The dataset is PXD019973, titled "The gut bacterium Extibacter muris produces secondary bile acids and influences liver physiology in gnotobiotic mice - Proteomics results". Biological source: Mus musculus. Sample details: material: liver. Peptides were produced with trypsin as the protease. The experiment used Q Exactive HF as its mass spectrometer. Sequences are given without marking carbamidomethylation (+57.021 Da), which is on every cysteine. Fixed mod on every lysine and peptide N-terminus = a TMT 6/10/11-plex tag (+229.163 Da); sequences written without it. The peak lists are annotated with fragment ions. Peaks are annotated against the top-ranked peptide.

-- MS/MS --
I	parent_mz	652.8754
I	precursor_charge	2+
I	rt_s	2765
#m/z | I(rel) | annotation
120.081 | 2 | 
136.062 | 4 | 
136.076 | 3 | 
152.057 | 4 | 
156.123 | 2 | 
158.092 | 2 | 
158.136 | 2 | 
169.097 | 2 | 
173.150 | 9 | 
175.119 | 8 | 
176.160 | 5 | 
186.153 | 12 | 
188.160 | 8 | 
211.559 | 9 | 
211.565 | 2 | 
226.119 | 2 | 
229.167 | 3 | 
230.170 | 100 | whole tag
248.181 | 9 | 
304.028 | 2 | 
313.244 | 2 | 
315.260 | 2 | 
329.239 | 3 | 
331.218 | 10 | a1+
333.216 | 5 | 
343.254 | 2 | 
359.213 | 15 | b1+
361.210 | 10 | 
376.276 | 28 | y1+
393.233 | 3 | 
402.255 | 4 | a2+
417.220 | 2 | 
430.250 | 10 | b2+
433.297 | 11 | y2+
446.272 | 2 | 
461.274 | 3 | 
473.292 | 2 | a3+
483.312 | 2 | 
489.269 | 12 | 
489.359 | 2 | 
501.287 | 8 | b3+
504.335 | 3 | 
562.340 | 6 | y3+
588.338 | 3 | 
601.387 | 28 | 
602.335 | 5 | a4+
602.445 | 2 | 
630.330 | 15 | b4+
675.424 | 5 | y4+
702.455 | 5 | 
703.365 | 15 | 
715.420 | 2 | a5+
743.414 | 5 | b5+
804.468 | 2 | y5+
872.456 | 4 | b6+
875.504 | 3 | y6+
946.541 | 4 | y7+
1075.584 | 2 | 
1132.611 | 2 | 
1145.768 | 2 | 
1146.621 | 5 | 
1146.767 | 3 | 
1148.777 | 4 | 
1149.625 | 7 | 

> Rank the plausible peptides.
EAAELEGK - confident

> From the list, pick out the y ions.
y1, y2, y3, y4, y5, y6 and y7.